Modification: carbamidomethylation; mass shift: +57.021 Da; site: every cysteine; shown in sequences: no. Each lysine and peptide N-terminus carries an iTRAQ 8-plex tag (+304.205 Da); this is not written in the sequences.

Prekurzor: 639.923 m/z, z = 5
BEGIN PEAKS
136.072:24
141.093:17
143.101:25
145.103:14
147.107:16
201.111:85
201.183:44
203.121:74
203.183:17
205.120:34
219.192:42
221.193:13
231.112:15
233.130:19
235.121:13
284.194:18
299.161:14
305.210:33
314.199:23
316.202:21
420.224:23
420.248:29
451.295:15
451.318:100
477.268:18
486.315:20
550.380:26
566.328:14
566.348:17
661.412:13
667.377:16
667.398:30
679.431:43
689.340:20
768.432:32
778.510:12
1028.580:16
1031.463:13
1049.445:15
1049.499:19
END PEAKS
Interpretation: N(deam)GPDTSGDVDANLSLMYTNFVEVK
Estimated probability: 0.90
Explained intensity: 26%
Backbone bonds with an ion: 7 of 23
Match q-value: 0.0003
Measured neutral mass: 3194.579 Da
Residues the ladder does not order: P3-D4, T5-F20
Fragment annotation: 420.25 is b1; 451.32 is y1; 477.27 is b2; 550.38 is y2; 661.41 is y3-18; 679.43 is y3; 689.34 is b4; 778.51 is y4; 1031.46 is b8-18

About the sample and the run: organism=Arachis hypogaea. Recorded for this sample: run type: fraction series; material: shell; extract: high-pH reversed-phase peptide fraction; itraq channels: mixed treatment conditions. enzyme=trypsin. The experiment used TripleTOF 5600 as its mass spectrometer.